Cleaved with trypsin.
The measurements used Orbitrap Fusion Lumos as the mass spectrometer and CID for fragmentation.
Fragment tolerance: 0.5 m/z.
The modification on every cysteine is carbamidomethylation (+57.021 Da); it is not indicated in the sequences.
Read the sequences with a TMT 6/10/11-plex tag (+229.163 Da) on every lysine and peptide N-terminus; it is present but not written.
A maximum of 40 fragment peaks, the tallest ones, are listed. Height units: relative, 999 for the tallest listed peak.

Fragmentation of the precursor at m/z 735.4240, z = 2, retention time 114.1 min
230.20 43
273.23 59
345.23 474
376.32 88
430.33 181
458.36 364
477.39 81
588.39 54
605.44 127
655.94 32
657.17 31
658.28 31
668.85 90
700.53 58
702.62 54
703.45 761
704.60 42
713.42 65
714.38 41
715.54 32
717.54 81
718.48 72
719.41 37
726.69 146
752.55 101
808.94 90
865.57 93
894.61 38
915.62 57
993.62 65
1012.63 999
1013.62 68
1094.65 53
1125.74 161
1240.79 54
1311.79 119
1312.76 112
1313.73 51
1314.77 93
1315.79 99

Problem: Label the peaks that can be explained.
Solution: y1 +K 376.32, y2 +T 477.39, y3 +Q 605.44, y4 +F 752.55, y5 +Y 915.62, y6 +P 1012.63, y7 +I 1125.74, b1 +D 345.23, b2 +I 458.36, b4 +PY 718.48, b5 +F 865.57, b6 +Q 993.62, b7 +T 1094.65, y3-NH3 588.39, b4-H2O 700.53, a2 430.33, parent-H2O^2 726.69, b4+i 719.41, y6+i 1013.62

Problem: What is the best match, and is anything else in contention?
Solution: {"DIPYFQTK": 0.99}

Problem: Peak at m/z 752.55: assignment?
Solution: m/z 752.55 represents y4, namely the last 4 residues (FQTK), charge 1+.